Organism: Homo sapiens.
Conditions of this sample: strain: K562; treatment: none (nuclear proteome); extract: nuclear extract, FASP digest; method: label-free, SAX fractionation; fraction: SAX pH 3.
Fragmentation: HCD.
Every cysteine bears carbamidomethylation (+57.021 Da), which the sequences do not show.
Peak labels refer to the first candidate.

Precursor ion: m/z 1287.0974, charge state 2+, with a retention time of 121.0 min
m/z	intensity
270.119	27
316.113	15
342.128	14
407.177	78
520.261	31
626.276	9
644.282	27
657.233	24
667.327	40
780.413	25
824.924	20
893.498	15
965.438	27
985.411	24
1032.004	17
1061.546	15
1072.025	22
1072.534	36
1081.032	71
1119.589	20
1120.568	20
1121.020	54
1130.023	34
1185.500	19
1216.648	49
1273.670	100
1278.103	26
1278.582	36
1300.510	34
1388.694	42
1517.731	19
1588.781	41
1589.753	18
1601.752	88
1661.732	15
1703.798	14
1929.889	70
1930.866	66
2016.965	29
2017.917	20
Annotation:
y12	1273.670
y4	407.177
y18	1929.889
y11	1216.648
y13	1388.694
y15	1588.781
y6	667.327
parent-NH3²⁺	1278.582
b12	1300.510
y5	520.261
y18²⁺	965.438
y3	270.119
b6	644.282
y7	780.413
b9	985.411
PEDAED internal	657.233
y10	1119.589
b11	1185.500
y14	1517.731
GEE internal	316.113
y8	893.498
PED internal	342.128
y16	1703.798
b6-H2O	626.276
Peptide: IGEEQSPEDAEDGPPELLFIHGGH (confidence 99%)
Modified residues: none
Elemental formula: C112H165N29O41
Monoisotopic mass: 2572.1718 Da
Share of listed intensity explained: 59%
Organism: Homo sapiens
Precursor neutral mass: 2572.180 Da